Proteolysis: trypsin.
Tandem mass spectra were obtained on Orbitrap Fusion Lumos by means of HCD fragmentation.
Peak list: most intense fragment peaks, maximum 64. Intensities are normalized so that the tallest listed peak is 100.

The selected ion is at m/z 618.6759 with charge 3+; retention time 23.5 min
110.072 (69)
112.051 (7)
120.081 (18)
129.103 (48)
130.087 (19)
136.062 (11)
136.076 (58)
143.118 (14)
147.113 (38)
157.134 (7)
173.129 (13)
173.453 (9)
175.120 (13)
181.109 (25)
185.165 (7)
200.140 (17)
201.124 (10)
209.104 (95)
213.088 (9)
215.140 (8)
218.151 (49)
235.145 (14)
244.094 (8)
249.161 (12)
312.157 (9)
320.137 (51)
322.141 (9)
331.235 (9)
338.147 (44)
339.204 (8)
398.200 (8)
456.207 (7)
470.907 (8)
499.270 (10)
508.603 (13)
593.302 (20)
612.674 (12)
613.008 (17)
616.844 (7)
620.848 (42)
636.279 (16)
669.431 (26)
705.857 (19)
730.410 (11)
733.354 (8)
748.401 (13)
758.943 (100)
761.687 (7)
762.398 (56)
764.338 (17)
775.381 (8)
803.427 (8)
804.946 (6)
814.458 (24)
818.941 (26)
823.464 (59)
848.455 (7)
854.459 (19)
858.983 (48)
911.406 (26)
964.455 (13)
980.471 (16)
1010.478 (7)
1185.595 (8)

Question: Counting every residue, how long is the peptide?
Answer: Length: 18 residues.

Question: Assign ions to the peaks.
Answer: [(147.113, "y1 +K"), (218.151, "y2 +A"), (331.235, "y3 +I"), (669.431, "y7"), (758.943, "y15²⁺"), (823.464, "y16²⁺ +E"), (858.983, "y17²⁺ +A"), (209.104, "b2 +HA"), (338.147, "b3 +E"), (398.200, "b7²⁺"), (1185.595, "b11"), (593.302, "b11²⁺"), (705.857, "b14²⁺ +PAG"), (762.398, "b15²⁺ +L"), (818.941, "b16²⁺ +I"), (854.459, "b17²⁺ +A"), (129.103, "y1-H2O"), (130.087, "y1-NH3"), (200.140, "y2-H2O"), (201.124, "y2-NH3"), (814.458, "y16-H2O²⁺"), (320.137, "b3-H2O"), (181.109, "a2"), (612.674, "precursor-H2O³⁺"), (613.008, "precursor-NH3³⁺"), (339.204, "int(PAGL)"), (110.072, "imm H"), (120.081, "imm F")]

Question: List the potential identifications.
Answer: HAEPGFRPGHVPAGLIAK (0.99)

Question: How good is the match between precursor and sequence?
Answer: Error -0.1 ppm vs. calculated m/z 618.6760.